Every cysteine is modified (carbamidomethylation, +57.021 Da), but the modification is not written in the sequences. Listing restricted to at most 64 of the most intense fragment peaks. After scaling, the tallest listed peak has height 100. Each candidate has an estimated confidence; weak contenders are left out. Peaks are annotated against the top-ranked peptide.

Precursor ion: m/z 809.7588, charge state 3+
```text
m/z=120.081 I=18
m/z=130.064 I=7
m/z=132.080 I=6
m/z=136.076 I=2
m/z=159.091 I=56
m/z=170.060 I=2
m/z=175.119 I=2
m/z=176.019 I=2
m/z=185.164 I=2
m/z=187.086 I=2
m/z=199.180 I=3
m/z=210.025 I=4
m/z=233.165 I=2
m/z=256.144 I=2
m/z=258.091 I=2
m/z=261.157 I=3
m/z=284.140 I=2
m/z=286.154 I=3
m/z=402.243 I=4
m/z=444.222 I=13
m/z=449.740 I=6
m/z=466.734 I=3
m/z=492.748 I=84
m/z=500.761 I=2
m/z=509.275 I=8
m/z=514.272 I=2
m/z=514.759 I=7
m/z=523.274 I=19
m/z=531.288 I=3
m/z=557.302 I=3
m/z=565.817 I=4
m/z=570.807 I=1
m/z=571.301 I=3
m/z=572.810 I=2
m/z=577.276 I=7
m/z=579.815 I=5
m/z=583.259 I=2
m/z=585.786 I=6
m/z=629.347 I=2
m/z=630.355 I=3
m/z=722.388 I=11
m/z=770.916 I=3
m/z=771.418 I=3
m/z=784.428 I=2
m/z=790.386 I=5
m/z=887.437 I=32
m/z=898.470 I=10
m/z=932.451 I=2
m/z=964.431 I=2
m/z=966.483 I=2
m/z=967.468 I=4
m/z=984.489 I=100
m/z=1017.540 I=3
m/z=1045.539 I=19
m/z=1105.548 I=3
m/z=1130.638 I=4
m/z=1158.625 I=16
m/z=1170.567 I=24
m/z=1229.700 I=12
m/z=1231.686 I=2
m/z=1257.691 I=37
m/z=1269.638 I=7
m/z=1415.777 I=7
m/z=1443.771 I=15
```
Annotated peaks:
120.08 immonium F
159.09 immonium W
175.12 y1
199.18 a2
233.17 int. FL-28
256.14 int. WP-28
258.09 int. PC
261.16 int. FL
284.14 int. WP
286.15 y2-17
402.24 y3
444.22 y7^2+
449.74 b8^2+
492.75 y8^2+
514.76 b9-17^2+
523.27 b9^2+
531.29 y4
570.81 b10-18^2+
571.30 b10-17^2+
577.28 y9-17^2+
579.82 b10^2+
585.79 y9^2+
629.35 b11^2+
630.36 y5
722.39 b12^2+
770.92 b13^2+
771.42 b13^2+ isotope
784.43 b7
790.39 y6
887.44 y7
898.47 b8
966.48 y8-18
967.47 y8-17
984.49 y8
1017.54 a9
1045.54 b9
1158.63 b10
1170.57 y9
1229.70 a11
1257.69 b11
1269.64 y10
1415.78 a12
1443.77 b12
Ranked matches:
1. LIDRTNANFLVWPPCVEVQR (99%)
Monoisotopic mass: 2426.2529 Da | Error: +0.7 ppm | Explained intensity: 90% | Protein match: Platelet-derived growth factor subunit B (PDGFB, P01127) | Location: 110-129 | Order not shown by the fragments: L1-A7, V18-Q19

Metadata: Taxonomy: Homo sapiens. The sample: material: UPS1 protein standard spike-in; dose: 300 fmol UPS1; method: Q Exactive shotgun LC-MS/MS. Enzyme: trypsin. Precursor fragmentation: HCD.